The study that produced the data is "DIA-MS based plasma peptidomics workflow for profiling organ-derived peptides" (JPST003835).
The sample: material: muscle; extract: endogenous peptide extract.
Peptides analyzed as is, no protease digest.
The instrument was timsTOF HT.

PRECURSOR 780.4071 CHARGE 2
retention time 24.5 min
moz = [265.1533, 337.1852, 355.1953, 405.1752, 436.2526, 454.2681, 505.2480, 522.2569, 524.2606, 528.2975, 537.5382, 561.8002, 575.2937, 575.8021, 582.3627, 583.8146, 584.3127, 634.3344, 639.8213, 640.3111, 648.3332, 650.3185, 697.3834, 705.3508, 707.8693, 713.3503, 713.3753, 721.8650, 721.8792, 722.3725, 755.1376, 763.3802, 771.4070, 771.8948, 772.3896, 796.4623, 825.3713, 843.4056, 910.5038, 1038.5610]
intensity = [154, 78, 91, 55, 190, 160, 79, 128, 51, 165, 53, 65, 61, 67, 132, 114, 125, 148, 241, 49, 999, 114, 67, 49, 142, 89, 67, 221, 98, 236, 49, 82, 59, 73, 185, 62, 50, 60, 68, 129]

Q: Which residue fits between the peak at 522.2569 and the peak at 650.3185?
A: Observed 128.0616, residue mass 128.0586, matched to glutamine (Q).

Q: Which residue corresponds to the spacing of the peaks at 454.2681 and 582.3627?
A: The gap amounts to 128.0946; the matching residue is lysine (K) at residue mass 128.0950.

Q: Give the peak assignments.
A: 265.1533 -> y2; 522.2569 -> y4; 650.3185 -> y5; 355.1953 -> b4; 454.2681 -> b5; 582.3627 -> b6; 697.3834 -> b7; 796.4623 -> b8; 910.5038 -> b9; 1038.5610 -> b10; 583.8146 -> b11++; 648.3332 -> b12++; 721.8650 -> b13++; 337.1852 -> b4-H2O; 436.2526 -> b5-H2O; 575.2937 -> b11-NH3++; 639.8213 -> b12-NH3++; 713.3503 -> b13-NH3++; 771.4070 -> prec-H2O++; 771.8948 -> prec-NH3++; 405.1752 -> int(QEF); 584.3127 -> b11++ isotope; 722.3725 -> b13++ isotope

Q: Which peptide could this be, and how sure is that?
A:
  PGVTVKDVNQQEFV (0.99)

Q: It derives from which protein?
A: Small ribosomal subunit protein eS19 (Rps19, Q9CZX8), residues 2 to 15.